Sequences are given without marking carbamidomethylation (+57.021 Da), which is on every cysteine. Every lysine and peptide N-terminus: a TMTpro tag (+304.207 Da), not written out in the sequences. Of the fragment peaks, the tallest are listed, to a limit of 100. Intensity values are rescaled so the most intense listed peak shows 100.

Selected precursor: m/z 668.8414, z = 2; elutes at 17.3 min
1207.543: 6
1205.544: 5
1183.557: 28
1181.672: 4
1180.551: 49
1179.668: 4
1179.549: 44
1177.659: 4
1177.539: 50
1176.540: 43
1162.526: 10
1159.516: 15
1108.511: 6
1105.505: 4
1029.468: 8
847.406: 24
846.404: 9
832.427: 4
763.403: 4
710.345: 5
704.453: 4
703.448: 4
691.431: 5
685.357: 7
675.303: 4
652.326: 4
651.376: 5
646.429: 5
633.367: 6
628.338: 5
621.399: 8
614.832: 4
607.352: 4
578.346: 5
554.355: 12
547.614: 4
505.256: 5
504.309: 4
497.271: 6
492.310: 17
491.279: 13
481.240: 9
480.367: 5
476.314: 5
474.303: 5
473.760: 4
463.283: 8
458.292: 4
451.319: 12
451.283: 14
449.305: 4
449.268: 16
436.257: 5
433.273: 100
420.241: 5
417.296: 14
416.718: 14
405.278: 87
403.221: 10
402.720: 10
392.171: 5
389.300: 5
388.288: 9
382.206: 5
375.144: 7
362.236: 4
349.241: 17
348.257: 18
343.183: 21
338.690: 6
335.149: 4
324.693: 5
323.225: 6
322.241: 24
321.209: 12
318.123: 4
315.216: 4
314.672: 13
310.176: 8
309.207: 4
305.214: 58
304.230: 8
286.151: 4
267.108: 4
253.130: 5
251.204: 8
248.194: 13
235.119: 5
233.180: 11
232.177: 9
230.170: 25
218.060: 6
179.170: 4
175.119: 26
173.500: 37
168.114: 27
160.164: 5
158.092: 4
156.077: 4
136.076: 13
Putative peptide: GEHGFIGCR
Reliability: good
Chemical formula: C51[13C]7H90N16[15N]2O16S; Theoretical neutral mass: 1335.6678 Da; Precursor error: +0.3 ppm; Intensity explained: 17%; Bond coverage: 8 of 8; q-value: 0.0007; Neutral mass: 1335.668 Da
Fragment matches: 305.214 -> intact tag; 175.119 -> y1; 343.183 -> b4^2+; 416.718 -> b5^2+; 491.279 -> b2; 846.404 -> y7; 463.283 -> a2; 685.357 -> b4; 375.144 -> y3-17; 505.256 -> y4; 628.338 -> b3; 392.171 -> y3; 253.130 -> y4^2+; 158.092 -> y1-17; 318.123 -> y2-17; 652.326 -> y5; 335.149 -> y2; 362.236 -> b1; 832.427 -> b5

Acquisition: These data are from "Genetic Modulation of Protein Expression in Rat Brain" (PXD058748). The sample under study is from Rattus norvegicus. Sample conditions: material: whole brain. Proteolysis: trypsin. Acquisition details: instrument Orbitrap Fusion, fragmentation HCD.